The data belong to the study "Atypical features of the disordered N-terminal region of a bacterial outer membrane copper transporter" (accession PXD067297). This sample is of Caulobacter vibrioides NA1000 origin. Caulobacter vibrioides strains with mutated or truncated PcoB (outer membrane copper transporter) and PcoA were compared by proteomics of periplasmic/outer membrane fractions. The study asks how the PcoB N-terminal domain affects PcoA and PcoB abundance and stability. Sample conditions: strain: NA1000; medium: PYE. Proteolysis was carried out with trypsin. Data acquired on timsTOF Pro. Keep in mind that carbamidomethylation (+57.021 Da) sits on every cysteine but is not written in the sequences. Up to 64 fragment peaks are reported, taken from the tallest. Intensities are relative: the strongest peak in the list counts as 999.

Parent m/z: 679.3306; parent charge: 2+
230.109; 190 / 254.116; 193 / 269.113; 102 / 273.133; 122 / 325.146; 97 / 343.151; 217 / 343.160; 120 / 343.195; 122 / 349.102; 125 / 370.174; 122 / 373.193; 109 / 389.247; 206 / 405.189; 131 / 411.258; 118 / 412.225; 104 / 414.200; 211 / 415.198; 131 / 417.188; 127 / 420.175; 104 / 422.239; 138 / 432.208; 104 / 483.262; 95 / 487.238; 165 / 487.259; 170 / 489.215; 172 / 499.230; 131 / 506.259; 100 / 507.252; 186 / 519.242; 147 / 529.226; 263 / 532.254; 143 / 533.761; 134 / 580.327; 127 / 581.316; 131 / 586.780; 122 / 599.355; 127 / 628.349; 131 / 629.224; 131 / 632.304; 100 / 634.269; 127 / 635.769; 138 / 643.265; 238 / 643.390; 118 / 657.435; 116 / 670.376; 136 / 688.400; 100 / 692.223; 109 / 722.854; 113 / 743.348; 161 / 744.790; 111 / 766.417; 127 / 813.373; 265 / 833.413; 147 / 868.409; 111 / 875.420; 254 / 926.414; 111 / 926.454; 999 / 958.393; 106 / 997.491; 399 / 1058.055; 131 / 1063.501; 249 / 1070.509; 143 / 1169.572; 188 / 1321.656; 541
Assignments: y4 529.226, y5 643.265, y7 813.373, y8 926.454, y9 997.491, y11 1169.572, b5 432.208, b11 1063.501, b4-H2O 343.160, b5-H2O 414.200
Proposed peptide: STTAALAVNPDLY + a sodium ion in place of a proton (+21.982 Da) (site open) (0.90)
Protein: Cytochrome bd-type quinol oxidase, subunit 2 cydB (cydB, A0A0H3C6L1); Location: 371-383; Measured neutral mass: 1356.647 Da